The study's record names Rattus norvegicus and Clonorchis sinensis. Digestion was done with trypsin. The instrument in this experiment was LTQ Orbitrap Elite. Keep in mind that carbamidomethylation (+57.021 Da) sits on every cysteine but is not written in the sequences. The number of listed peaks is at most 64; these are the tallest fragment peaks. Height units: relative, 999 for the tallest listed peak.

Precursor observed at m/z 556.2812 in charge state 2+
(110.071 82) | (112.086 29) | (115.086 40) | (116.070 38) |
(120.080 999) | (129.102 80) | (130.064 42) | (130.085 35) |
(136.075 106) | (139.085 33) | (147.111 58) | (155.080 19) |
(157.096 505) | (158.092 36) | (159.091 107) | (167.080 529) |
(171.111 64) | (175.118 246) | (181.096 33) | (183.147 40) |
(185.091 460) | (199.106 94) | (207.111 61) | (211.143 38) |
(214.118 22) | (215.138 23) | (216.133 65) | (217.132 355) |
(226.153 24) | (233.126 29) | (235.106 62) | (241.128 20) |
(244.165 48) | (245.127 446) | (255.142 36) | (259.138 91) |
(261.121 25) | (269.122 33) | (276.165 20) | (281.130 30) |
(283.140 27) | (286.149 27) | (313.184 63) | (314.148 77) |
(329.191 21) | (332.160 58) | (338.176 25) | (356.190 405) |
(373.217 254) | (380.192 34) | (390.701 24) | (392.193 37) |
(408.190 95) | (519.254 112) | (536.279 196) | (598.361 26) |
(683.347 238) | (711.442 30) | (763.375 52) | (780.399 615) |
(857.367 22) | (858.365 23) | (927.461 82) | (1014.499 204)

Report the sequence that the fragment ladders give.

The neutral mass of the precursor (m/z 556.2812, 2+) is 1110.548 Da.

y ladder (C-terminus first), start = water + proton (19.018):
y1 175.118: +156.100 = R
y2 276.165: +101.047 = T
y3 373.217: +97.052 = P
y4 536.279: +163.062 = Y
y5 683.347: +147.068 = F
y6 780.399: +97.052 = P
y7 927.461: +147.062 = F
y8 1014.499: +87.038 = S
Step from the final y ion to the whole peptide (MH+): 97.06 = P

b ions in order from the N-terminus, measured from a proton (1.007):
b2 185.091: +184.084 = a gap, perhaps P + S
b3 332.160: +147.069 = F

The peptide PSFPFYPTR is the match, with a theoretical mass of 1110.550 Da.

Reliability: secure, 99%
Ion assignments:
- 112.086: imm. R-NH3
- 120.080: imm. F
- 136.075: imm. Y
- 157.096: a2
- 158.092: y1-NH3
- 167.080: b2-H2O
- 171.111: internal PT-CO
- 175.118: y1
- 181.096: internal PT-H2O
- 185.091: b2
- 199.106: internal PT
- 207.111: internal SF-CO
- 217.132: internal FP-CO
- 233.126: internal YP-CO
- 235.106: internal SF
- 245.127: internal FP
- 259.138: y2-NH3
- 261.121: internal YP
- 276.165: y2
- 314.148: b3-H2O
- 332.160: b3
- 356.190: y3-NH3
- 373.217: y3
- 390.701: y6++
- 392.193: internal FPF
- 408.190: internal PFY
- 519.254: y4-NH3
- 536.279: y4
- 683.347: y5
- 763.375: y6-NH3
- 780.399: y6
- 927.461: y7
- 1014.499: y8